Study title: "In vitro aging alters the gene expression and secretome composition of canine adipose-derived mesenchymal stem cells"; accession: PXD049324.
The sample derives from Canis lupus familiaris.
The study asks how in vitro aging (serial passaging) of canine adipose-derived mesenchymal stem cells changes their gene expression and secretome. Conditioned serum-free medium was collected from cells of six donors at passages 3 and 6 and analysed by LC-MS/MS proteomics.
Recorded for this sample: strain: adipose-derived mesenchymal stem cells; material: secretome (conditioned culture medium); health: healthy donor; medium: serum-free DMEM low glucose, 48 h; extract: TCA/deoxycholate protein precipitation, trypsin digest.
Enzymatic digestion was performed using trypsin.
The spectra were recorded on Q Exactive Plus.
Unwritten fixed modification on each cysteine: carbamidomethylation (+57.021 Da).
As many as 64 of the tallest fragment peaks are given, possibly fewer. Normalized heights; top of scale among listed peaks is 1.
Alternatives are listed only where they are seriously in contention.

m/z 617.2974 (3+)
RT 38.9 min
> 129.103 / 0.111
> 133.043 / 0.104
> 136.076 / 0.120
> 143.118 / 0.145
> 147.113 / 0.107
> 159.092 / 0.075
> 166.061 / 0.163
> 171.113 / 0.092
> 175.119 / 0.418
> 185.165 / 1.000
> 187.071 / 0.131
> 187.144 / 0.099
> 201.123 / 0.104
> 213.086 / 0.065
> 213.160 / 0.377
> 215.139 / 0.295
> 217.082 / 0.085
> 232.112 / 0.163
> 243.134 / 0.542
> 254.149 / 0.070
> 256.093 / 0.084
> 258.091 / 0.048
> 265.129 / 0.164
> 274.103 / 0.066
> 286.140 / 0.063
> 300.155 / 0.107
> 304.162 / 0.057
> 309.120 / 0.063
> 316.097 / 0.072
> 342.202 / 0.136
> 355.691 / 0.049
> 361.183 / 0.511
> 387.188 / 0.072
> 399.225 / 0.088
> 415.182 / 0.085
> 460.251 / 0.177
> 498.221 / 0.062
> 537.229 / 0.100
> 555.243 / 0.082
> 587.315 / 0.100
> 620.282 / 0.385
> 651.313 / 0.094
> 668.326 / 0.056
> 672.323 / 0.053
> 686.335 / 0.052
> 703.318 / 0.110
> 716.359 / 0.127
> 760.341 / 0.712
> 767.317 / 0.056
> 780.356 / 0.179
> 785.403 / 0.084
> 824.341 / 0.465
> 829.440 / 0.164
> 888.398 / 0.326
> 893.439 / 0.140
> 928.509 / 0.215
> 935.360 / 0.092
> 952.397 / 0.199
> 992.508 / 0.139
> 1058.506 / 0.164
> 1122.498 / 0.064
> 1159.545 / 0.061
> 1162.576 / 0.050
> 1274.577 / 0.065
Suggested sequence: VIEGLDTGLQGM[Oxidation]CVGER
P(correct): 99%
Modified residues: oxidation on M12
Intensity explained: 57%
Protein: peptidylprolyl isomerase (FKBP10, A0A8C0YU11)
Neutral mass: 1848.870 Da
Order not shown by the fragments: V1-I2, L5-T7
Peak identities:
133.043 → C(cam) immonium
175.119 → y1
185.165 → a2
213.160 → b2
256.093 → int DTG-H2O
274.103 → int DTG
286.140 → int GLD
300.155 → int IEG
304.162 → y2
342.202 → b3
361.183 → y3
387.188 → int GLDT
399.225 → b4
415.182 → int EGLD
460.251 → y4
620.282 → y5
703.318 → y6-CH4SO
760.341 → y7-CH4SO
767.317 → y6
785.403 → b8
824.341 → y7
888.398 → y8-CH4SO
952.397 → y8
1058.506 → y10-CH4SO
1122.498 → y10
1159.545 → y11-CH4SO
1274.577 → y12-CH4SO
Probable co-eluting peptide: IEVIEIM[Oxidation]TDR, charge 2, m/z 617.82; its peaks: b2 243.134, y5 651.313, y6 780.356, y7 893.439, y8 992.508